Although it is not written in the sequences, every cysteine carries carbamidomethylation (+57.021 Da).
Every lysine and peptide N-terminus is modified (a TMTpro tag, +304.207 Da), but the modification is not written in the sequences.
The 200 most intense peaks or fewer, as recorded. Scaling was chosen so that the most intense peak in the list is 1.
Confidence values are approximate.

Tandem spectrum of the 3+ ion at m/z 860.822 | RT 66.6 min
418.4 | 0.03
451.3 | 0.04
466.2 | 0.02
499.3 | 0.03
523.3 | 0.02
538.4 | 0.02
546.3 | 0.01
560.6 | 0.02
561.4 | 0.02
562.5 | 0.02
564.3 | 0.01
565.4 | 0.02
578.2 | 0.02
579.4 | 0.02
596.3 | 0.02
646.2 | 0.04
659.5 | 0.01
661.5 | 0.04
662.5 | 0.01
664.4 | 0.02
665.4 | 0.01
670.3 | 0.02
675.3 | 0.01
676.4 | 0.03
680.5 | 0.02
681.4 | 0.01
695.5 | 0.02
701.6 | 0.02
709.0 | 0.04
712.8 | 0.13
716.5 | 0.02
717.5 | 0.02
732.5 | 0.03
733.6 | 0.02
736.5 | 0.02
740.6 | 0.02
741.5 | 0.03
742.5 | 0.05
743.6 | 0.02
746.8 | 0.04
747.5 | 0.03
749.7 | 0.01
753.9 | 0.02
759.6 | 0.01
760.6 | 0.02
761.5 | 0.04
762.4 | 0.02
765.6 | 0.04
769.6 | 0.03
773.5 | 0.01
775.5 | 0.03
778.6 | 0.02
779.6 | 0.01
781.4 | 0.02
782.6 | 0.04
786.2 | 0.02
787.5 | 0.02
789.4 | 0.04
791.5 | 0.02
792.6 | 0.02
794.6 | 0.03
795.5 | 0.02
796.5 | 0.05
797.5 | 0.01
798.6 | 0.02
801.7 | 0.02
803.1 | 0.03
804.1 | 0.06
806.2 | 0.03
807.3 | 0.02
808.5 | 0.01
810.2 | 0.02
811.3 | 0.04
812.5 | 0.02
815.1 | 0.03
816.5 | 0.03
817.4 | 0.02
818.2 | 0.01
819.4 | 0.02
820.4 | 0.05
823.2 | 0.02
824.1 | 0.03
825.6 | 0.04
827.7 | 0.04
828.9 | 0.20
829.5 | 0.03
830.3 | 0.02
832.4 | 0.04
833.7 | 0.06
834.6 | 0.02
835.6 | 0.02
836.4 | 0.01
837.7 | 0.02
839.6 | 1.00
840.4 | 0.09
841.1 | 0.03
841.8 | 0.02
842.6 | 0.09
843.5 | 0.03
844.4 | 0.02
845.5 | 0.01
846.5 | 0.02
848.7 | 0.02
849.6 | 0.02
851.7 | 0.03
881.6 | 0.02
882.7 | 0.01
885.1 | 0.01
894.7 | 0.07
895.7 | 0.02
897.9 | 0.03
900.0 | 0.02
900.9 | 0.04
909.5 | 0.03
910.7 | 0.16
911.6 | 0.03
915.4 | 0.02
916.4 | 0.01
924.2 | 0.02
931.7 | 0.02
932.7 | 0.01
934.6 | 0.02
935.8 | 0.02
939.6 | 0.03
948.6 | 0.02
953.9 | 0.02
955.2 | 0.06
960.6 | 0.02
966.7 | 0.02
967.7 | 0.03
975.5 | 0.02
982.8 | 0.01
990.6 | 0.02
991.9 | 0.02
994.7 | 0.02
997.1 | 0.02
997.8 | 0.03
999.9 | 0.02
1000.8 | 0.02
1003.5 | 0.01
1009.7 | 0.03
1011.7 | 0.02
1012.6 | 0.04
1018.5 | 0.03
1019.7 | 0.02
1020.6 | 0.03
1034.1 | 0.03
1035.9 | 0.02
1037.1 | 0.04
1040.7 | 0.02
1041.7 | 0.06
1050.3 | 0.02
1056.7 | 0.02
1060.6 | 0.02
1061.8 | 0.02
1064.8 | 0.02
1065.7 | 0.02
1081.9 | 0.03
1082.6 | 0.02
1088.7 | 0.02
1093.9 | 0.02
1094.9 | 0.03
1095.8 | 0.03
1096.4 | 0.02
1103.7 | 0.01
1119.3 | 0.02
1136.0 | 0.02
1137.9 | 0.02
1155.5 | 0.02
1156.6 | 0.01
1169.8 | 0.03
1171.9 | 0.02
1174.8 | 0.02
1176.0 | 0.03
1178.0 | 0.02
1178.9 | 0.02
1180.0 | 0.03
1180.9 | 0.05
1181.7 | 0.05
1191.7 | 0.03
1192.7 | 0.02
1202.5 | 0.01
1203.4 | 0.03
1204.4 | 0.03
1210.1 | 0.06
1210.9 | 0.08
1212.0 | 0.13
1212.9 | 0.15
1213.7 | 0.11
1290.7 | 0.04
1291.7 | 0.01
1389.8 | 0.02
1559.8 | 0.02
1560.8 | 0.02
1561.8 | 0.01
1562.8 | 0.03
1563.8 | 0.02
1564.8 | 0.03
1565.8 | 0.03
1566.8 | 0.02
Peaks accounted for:
m/z 499.3: y4
m/z 931.7: y5
m/z 418.4: b1
m/z 932.7: y5 isotope
Best candidate: LQEQLM[+15.9949]GAVVMEKPNIR [probable]
Molecular formula: C100[13C]14H196N26[15N]4O32S2
Calculated monoisotopic mass: 2579.4424 Da
Bond coverage: 3 of 16
From protein: Vacuolar protein sorting-associated protein 4A (VPS4A, Q9UN37)
Neutral mass: 2579.444 Da

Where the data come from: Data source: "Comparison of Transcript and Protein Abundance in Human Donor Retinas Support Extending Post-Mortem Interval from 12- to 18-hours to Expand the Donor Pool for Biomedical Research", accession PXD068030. Organism: Homo sapiens. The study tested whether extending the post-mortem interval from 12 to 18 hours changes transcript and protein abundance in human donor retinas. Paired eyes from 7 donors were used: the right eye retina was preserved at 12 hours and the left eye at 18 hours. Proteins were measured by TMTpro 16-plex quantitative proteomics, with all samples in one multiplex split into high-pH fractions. Sample conditions: material: retina (macular punch inferior to fovea); mixed in multiplex: post-mortem interval 12 h and 18 h, 7 donors; fraction: high pH fraction 30% acetonitrile. enzyme=trypsin. Which instrument and fragmentation? Orbitrap Eclipse and CID. MS2 resolution: low (0.5 m/z tolerance).